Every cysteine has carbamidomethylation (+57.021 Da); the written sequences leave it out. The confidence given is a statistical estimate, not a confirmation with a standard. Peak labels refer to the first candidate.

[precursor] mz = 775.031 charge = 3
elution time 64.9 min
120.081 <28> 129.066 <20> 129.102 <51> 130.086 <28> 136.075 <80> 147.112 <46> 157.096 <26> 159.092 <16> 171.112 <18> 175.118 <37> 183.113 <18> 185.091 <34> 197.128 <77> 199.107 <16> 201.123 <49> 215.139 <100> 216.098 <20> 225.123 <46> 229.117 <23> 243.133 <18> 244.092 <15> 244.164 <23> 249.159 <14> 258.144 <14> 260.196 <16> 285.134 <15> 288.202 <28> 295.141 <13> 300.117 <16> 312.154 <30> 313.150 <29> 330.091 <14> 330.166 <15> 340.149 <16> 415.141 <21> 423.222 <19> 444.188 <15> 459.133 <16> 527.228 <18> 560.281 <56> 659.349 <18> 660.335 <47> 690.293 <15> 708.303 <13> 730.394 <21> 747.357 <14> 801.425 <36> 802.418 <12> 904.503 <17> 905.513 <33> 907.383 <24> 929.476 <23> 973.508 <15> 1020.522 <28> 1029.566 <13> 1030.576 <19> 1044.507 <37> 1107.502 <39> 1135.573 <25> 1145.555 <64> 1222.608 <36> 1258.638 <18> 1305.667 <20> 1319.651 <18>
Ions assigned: [(147.112, "y1"), (423.222, "y3"), (560.281, "y4"), (659.349, "y5"), (801.425, "y7"), (929.476, "y8"), (1044.507, "y9"), (1145.555, "y10"), (1258.638, "y11"), (243.133, "b2"), (129.102, "y1-H2O"), (130.086, "y1-NH3"), (258.144, "y2-H2O"), (225.123, "b2-H2O"), (340.149, "b3-H2O"), (215.139, "a2"), (330.166, "a3"), (295.141, "PTN-H2O internal"), (313.150, "PTN internal"), (444.188, "PTNM internal"), (708.303, "PTNMTY internal"), (120.081, "imm F"), (136.075, "imm Y")]
Suggested sequence: ELDPTNMTYITN(deam)QAAVHFEK
P(correct): 98%
Mods: deamidation on N12 | Intensity explained: 45% | Cleavages seen: 10 of 19 | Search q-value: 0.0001 | Source protein: Stress-induced-phosphoprotein 1 (Stip1, Q60864) | Residues: 253-272 | Observed mass: 2322.071 Da | Residues the ladder does not order: E1-L2, D3-Y9, F18-E19

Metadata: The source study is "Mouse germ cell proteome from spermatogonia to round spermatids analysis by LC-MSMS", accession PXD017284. Origin (species): Mus musculus. Sample details: material: male germ cells; fraction: fraction 1. Proteolytic enzyme: trypsin. Run on Q Exactive HF, fragmented with HCD.